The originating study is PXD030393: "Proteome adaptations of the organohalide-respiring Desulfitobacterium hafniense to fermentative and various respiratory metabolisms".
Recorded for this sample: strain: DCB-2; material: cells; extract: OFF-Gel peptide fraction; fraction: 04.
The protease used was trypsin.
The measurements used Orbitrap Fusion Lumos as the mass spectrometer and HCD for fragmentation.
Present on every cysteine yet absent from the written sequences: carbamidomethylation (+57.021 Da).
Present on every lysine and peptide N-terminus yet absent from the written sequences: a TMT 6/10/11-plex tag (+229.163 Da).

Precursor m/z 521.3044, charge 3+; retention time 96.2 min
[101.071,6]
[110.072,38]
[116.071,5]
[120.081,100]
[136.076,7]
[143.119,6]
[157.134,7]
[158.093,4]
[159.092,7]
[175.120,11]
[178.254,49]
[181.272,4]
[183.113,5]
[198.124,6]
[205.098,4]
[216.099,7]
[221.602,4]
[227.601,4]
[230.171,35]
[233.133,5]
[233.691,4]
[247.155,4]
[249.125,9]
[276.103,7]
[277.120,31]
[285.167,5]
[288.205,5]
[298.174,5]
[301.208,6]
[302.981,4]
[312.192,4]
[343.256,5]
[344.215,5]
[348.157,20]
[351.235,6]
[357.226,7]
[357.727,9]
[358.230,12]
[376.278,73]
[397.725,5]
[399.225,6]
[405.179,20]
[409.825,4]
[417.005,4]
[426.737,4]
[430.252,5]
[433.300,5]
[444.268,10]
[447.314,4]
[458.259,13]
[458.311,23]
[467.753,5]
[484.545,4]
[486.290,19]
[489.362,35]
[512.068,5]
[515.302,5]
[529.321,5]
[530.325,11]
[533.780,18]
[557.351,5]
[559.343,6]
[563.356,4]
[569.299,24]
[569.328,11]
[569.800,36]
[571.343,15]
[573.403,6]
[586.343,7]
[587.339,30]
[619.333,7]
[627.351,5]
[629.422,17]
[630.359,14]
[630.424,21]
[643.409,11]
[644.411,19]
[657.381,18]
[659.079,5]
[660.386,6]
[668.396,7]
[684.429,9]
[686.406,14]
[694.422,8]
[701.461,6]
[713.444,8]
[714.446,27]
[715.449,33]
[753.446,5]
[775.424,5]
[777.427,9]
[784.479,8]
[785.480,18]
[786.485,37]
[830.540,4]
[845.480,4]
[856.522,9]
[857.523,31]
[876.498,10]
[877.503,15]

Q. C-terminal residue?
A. R (arginine).

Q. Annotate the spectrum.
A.
| m/z | ion |
|---|---|
| 101.071 | imm Q |
| 120.081 | imm F |
| 158.093 | y1-NH3 |
| 175.120 | y1 |
| 230.171 | tag ion |
| 288.205 | y2 |
| 301.208 | b1 |
| 358.230 | b2 |
| 399.225 | int DGLL |
| 458.311 | y4 |
| 486.290 | b3 |
| 515.302 | parent-H2O^3+ |
| 559.343 | a4 |
| 569.328 | b4-H2O |
| 587.339 | b4 |
| 630.359 | y6 |
| 668.396 | b5-H2O |
| 686.406 | b5 |
| 777.427 | y7 |
| 785.480 | b6 |
| 876.498 | y8 |

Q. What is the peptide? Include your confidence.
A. AGQTVVFGDGLLR, 0.99